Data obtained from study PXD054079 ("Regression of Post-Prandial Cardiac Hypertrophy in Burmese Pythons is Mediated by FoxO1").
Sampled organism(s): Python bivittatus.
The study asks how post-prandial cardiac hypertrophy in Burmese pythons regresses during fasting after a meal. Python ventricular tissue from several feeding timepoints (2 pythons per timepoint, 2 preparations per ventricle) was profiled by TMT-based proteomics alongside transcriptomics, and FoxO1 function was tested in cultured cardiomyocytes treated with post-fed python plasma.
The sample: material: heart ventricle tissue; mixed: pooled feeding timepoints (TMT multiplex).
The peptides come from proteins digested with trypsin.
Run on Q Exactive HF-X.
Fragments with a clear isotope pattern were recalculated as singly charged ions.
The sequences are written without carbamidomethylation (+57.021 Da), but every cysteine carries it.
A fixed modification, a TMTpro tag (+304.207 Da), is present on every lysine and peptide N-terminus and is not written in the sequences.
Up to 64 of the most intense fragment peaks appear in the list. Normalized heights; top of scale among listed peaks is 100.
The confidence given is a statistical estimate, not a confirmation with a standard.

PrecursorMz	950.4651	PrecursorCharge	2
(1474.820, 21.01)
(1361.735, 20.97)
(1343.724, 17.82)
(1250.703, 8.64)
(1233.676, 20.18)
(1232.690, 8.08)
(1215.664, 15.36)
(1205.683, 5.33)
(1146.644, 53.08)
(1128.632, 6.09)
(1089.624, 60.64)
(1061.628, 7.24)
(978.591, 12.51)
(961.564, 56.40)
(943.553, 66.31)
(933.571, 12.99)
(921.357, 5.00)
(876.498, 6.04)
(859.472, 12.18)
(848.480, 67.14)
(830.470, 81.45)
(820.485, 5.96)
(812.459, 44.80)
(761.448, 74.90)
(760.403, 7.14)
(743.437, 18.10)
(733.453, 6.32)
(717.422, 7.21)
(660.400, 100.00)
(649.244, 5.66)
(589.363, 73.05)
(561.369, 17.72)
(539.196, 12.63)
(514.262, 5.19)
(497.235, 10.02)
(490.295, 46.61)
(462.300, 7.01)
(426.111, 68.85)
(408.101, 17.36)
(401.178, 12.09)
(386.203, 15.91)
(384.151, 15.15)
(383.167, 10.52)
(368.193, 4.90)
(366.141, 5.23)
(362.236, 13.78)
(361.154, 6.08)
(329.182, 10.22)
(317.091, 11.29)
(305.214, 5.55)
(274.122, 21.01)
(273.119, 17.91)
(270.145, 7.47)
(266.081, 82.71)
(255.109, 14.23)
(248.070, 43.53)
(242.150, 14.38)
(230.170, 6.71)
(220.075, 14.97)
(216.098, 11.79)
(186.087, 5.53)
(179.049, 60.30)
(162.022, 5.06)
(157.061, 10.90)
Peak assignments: 179.049 [y1], 266.081 [y2], 426.111 [y3], 539.196 [y4], 362.236 [b1], 490.295 [b2], 589.363 [b3], 660.400 [b4], 761.448 [b5], 848.480 [b6], 961.564 [b7], 1089.624 [b8], 1146.644 [b9], 1233.676 [b10], 1361.735 [b11], 1474.820 [b12], 248.070 [y2-H2O], 408.101 [y3-H2O], 649.244 [y5-H2O], 921.357 [y8-H2O], 743.437 [b5-H2O], 830.470 [b6-H2O], 943.553 [b7-H2O], 1128.632 [b9-H2O], 1215.664 [b10-H2O], 1343.724 [b11-H2O], 462.300 [a2], 561.369 [a3], 733.453 [a5], 820.485 [a6], 933.571 [a7], 1061.628 [a8], 1205.683 [a10], 186.087 [int. QG], 216.098 [int. SQ], 242.150 [int. LQ], 255.109 [int. QGS-H2O], 273.119 [int. QGS], 274.122 [int. LC], 329.182 [int. SLQ], 361.154 [int. LCS], 386.203 [int. SLQG], 401.178 [int. QGSQ], 305.214 [intact tag]
Top candidate: GQVATSLQGSQLCSC
Certainty: 99%
Precursor mass error: +0.3 ppm | Explained intensity: 86% | Bond coverage: 14 of 14 | Source protein: Phospholipase A2 inhibitor-like (LOC103067282, A0A9F2WLC3) | Precursor neutral mass: 1898.916 Da | Stretches of unproven order: none